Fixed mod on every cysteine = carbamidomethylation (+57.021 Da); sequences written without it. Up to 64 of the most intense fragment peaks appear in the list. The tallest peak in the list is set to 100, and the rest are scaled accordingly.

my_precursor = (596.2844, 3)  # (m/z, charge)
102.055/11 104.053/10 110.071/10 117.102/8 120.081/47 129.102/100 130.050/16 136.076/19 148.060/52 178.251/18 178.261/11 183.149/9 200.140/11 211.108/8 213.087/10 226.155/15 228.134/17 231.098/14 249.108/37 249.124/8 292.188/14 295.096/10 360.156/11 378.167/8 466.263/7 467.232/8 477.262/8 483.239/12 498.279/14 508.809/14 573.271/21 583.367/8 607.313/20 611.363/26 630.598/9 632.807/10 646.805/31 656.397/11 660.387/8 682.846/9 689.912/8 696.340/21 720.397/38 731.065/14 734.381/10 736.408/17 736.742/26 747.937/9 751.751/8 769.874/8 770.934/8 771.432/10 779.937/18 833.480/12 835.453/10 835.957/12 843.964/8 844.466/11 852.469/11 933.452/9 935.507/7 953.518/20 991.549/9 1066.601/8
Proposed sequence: KNRSADFNPDFVFTE
Probability correct: 0.90
Could also be: none close
PTMs: none
Molecular formula: C80H115N21O26
Theoretical neutral mass: 1785.8322 Da
Precursor mass error: -0.5 ppm
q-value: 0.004
From protein: Probable ATP-dependent RNA helicase DDX27 (DDX27, Q96GQ7)
Location: 45-59
Protein's organism: Homo sapiens
Cleavage: one end was not made by the enzyme
Residues the ladder does not order: K1-N8, P9-D10
Ions assigned: 102.055 = immonium E, 120.081 = immonium F, 130.050 = y1-H2O, 148.060 = y1, 231.098 = y2-H2O, 249.108 = y2, 360.156 = internal-PDF, 378.167 = y3-H2O, 467.232 = b8++, 573.271 = b10++, 646.805 = b11++, 696.340 = b12++, 769.874 = b13++, 933.452 = b8

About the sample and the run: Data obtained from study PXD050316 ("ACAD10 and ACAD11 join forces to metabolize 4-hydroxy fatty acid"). The sample was prepared from Homo sapiens. Conditions of this sample: material: cell lysate affinity pull-down; extract: anti-HA pull-down. Enzyme used for proteolysis: Glu-C. Instrument and fragmentation method: Orbitrap Fusion Lumos, HCD.